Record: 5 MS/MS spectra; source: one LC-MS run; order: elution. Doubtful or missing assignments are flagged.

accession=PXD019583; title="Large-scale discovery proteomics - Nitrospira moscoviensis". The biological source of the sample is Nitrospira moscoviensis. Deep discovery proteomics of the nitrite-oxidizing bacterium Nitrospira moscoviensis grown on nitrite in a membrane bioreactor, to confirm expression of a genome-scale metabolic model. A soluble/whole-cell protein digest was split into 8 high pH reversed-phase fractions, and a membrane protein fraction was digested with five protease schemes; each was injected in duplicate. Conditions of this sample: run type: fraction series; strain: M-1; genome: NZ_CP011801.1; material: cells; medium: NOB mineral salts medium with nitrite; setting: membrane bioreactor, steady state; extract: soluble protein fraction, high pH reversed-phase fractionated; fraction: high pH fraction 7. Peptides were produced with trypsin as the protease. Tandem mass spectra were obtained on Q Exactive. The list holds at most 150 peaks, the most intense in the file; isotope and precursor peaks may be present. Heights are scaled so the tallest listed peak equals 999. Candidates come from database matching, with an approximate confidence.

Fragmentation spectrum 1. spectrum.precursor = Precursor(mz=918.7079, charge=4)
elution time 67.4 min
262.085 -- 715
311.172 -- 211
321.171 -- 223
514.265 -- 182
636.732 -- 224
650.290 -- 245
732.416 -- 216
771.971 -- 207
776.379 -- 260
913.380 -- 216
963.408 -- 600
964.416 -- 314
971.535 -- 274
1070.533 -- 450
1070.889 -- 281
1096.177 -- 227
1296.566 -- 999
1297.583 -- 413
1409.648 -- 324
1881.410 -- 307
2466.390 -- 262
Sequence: NM(ox)LSPAANFQARPTKNDHIEVWYTHLNLASSK with an M+2 precursor
ID confidence: uncertain, 50%
Close rivals: another sequence or form - uncertain, 50%
Interpreted peaks: 321.171 y3, 732.416 y7, 262.085 b2, 311.172 b3-CH4SO

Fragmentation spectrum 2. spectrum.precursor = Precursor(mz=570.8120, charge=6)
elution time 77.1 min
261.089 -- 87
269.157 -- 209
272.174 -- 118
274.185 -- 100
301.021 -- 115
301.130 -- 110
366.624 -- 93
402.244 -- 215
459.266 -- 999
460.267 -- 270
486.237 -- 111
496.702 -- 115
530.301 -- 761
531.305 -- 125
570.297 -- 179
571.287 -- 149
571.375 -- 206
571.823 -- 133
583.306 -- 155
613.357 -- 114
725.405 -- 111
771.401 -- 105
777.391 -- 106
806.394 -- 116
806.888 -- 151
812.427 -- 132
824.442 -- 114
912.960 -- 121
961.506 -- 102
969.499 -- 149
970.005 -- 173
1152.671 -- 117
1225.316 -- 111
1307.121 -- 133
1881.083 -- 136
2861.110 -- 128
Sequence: GGSIPHEVHGLFGGEHVLLKPAVDGTGIIAGGAVR with an M+2 precursor
ID confidence: uncertain, 60%
Close rivals: another sequence or form - uncertain, 40%
Interpreted peaks: 274.185 y2, 402.244 y4, 459.266 y5, 530.301 y6, 777.391 b8, 486.237 b10²⁺, 806.394 b16²⁺, 460.267 y5 13C, 531.305 y6 13C, 806.888 b16²⁺ 13C

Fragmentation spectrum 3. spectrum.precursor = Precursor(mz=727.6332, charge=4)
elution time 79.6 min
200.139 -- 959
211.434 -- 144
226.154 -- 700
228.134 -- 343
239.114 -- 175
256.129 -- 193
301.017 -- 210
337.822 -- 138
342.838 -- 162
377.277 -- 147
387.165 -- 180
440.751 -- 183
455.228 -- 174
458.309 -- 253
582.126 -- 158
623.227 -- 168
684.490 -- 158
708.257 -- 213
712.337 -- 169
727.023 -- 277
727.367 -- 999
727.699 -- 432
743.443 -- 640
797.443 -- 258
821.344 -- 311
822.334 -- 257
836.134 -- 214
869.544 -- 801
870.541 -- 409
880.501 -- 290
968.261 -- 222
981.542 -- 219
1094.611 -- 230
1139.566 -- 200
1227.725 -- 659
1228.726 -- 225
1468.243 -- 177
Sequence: YYDHELPVAPKPSAMILTHGLDAVIR with an M+1 precursor
ID confidence: probable, 90%
Interpreted peaks: 458.309 y4, 743.443 y7, 880.501 y8, 440.751 y8²⁺, 981.542 y9, 1094.611 y10, 797.443 y15²⁺, 708.257 b5, 821.344 b6, 256.129 PSA internal, 387.165 PSAM internal

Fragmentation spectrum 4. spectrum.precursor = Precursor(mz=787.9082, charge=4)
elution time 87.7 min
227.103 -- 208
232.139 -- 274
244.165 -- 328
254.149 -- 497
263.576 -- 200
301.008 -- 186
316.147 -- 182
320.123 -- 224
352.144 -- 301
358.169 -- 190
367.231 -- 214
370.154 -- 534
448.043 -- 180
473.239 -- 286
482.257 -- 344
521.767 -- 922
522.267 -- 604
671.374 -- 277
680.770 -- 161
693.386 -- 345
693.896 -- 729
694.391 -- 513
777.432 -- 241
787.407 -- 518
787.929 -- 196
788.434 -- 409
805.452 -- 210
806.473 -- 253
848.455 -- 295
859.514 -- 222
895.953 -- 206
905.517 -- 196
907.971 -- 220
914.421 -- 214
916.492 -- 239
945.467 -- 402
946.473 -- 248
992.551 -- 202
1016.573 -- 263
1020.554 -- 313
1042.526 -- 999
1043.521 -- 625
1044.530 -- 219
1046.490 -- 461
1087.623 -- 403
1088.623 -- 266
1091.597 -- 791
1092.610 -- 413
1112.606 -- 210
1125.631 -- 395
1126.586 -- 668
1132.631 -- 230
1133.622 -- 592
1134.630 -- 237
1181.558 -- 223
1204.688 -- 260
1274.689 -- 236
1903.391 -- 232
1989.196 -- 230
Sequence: LLAPHGITVNAVSPGFIDSGSAPPEELAGMAK with an M+2 precursor
ID confidence: uncertain, 60%
Close rivals: another sequence or form - uncertain, 40%
Interpreted peaks: 945.467 y9, 473.239 y9²⁺, 1042.526 y10, 521.767 y10²⁺, 1016.573 b10, 1087.623 b11, 787.407 precursor⁴⁺, 316.147 IDS internal, 522.267 y10²⁺ 13C, 946.473 y9 13C, 1043.521 y10 13C, 1044.530 y10 13C2, 1088.623 b11 13C

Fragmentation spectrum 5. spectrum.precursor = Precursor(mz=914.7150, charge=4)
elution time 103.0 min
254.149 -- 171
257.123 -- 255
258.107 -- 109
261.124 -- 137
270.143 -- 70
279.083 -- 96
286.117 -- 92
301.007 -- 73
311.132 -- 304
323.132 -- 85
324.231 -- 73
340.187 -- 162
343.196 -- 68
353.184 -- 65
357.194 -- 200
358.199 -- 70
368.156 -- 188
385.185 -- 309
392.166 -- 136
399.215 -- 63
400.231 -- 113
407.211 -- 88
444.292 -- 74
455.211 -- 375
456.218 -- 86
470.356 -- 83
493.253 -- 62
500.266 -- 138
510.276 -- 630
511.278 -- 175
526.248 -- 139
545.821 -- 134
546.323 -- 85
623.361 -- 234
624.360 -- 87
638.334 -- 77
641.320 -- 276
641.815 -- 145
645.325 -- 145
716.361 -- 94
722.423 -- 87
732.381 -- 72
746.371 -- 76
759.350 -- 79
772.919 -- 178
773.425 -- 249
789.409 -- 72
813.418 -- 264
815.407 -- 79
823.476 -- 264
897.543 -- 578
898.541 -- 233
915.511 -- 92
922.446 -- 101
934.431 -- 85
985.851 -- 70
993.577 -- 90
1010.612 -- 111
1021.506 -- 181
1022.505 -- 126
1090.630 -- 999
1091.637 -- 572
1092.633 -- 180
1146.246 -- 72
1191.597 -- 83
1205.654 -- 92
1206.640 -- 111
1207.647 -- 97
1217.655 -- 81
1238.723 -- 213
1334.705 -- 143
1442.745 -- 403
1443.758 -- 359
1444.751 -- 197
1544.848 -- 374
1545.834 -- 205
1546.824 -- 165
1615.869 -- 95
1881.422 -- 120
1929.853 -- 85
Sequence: EQAGQPAGLHPYDAVLM(ox)MLAPLEDPGLTVLPTHR with an M+2 precursor
ID confidence: uncertain, 45%
Close rivals: EQAGQPAGLHPYDAVLMM(ox)LAPLEDPGLTVLPTHR with an M+2 precursor - uncertain, 40%
Interpreted peaks, taking the likeliest candidate: 510.276 y4, 623.361 y5, 722.423 y6, 823.476 y7, 993.577 y9, 1090.630 y10, 545.821 y10²⁺, 1205.654 y11, 1334.705 y12, 1544.848 y14, 772.919 y14²⁺, 1615.869 y15, 258.107 b2, 493.253 y4-NH3, 311.132 b3-H2O, 368.156 b4-H2O, 759.350 b15-NH3²⁺, 815.407 b16-H2O²⁺, 257.123 QAG internal, 340.187 PLE internal, 392.166 LM(ox)M internal, 455.211 PLED internal, 456.218 PLED internal 13C, 511.278 y4 13C, 546.323 y10²⁺ 13C, 624.360 y5 13C, 773.425 y14²⁺ 13C, 1091.637 y10 13C, 1092.633 y10 13C2